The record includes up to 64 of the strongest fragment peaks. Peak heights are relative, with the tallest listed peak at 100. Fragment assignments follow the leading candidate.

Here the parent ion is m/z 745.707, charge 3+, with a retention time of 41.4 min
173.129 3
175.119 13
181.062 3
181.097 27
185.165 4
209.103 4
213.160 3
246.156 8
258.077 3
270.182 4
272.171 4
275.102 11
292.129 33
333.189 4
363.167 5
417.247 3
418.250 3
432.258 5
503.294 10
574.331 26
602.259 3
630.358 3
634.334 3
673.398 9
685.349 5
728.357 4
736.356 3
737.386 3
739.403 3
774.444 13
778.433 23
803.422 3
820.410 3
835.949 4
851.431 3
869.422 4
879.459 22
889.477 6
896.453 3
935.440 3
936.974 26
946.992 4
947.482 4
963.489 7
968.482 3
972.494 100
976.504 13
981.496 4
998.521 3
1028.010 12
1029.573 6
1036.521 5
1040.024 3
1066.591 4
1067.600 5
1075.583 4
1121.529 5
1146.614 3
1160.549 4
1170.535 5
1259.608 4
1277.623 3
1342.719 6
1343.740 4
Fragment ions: y1 +R = 175.119, y3 +TG = 333.189, y4 +V = 432.258, y5 +A = 503.294, y6 +A = 574.331, y7 +V = 673.398, y8 +T = 774.444, y9 +D = 889.477, y10 +S = 976.504, y11 +V = 1075.583, y12 +A = 1146.614, y14 +PV = 1342.719, y16²⁺ +GR = 778.433, y17²⁺ +D = 835.949, y18²⁺ +S = 879.459, y19²⁺ +D = 936.974, y20²⁺ +A = 972.494, y21²⁺ +Q = 1036.521, b2 +YQ = 292.129, b3 +A = 363.167, b11 = 1160.549, b12 +V = 1259.608, y20-H2O²⁺ = 963.489, y21-NH3²⁺ = 1028.010, b2-NH3 = 275.102, int VAV = 270.182
Sequences that fit:
1. YQADSDGRPVAVSDTVAAVTGR, 99%
Formula: C93H151N29O35
Theoretical neutral mass: 2234.0927 Da
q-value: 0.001
Protein: Hydroxylase (FRAAL4824, Q0RGC3)
Location: 239-260
Neutral mass: 2234.099 Da
Order not fixed by the main ion series: G7-R8, P9-V10, T20-G21

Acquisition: Organism: Frankia alni ACN14a. Experimental condition: strain: ACN14a. The protease used was trypsin. Spectra were acquired on Q Exactive.